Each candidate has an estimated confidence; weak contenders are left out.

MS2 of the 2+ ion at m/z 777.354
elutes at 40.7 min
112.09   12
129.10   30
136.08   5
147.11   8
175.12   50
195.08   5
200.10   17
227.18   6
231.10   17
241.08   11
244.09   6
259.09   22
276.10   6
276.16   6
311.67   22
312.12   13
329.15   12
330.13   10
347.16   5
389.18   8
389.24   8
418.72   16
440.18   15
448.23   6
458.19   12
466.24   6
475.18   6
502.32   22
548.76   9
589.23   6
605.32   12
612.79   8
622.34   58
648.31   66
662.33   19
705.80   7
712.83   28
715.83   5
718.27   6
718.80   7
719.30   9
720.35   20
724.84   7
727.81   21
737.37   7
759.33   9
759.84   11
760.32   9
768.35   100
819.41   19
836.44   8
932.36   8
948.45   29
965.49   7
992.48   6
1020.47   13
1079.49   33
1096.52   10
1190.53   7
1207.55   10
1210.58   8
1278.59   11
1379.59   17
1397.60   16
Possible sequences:
* EEAQMEVDQYRR: 0.99
Modified residues: none | Formula: C63H100N20O24S | Explained intensity: 70% | Organism: Bos taurus | Measured neutral mass: 1552.693 Da | Order not shown by the fragments: Q9-R11
Peak labels:
112.09  Imm-R-NH3
136.08  Imm-Y
175.12  y1
200.10  int(AQ)
231.10  a2
241.08  b2-H2O
244.09  int(DQ)
259.09  b2
312.12  b3-H2O
329.15  int(EAQ)
330.13  b3
418.72  y6 2+
440.18  b4-H2O
448.23  int(QYR)
458.19  b4
548.76  y8 2+
589.23  b5
605.32  y4-NH3
612.79  y9 2+
622.34  y4
648.31  y10 2+
712.83  y11 2+
718.27  b6
720.35  y5-NH3
737.37  y5
768.35  prec-H2O 2+
819.41  y6-NH3
836.44  y6
932.36  b8
948.45  y7-NH3
965.49  y7
1079.49  y8-NH3
1096.52  y8
1207.55  y9-NH3
1278.59  y10-NH3
1379.59  b11

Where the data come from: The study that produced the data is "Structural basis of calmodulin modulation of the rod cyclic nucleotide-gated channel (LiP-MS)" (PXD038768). Taxonomy: Bos taurus. Recorded for this sample: material: rod outer segment membranes. Peptides were generated by digestion with trypsin. Spectra from Orbitrap Exploris 480, fragmentation method HCD.